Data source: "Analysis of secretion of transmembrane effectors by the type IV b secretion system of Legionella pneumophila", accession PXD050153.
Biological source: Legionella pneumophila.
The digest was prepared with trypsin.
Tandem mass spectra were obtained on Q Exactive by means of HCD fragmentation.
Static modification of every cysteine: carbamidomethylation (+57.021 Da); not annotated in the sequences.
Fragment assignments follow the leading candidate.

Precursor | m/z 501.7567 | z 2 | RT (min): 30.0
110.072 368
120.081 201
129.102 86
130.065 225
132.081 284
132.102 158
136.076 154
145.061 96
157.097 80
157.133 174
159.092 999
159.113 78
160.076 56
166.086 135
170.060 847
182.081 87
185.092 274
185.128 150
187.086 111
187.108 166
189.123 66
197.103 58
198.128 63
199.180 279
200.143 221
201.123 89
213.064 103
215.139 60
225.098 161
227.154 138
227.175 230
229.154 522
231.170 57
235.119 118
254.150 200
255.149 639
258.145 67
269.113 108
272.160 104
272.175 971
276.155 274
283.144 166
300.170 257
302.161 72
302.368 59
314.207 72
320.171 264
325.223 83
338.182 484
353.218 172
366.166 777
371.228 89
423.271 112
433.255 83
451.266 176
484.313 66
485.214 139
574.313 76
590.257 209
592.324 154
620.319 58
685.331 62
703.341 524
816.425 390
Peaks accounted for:
159.092 imm(W)
272.175 a2
366.166 y3
703.341 y6
338.182 internal-ISH
816.425 y7
110.072 imm(H)
320.171 internal-ISH-H2O
300.170 b2
590.257 y5
451.266 internal-LISH
136.076 imm(Y)
485.214 y4-H2O
269.113 y2
182.081 y1
314.207 internal-LIS
685.331 y6-H2O
Sequence: WLISHPSY
Certainty: 99%
Theoretical neutral mass: 1001.4971 Da
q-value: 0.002
Precursor neutral mass: 1001.499 Da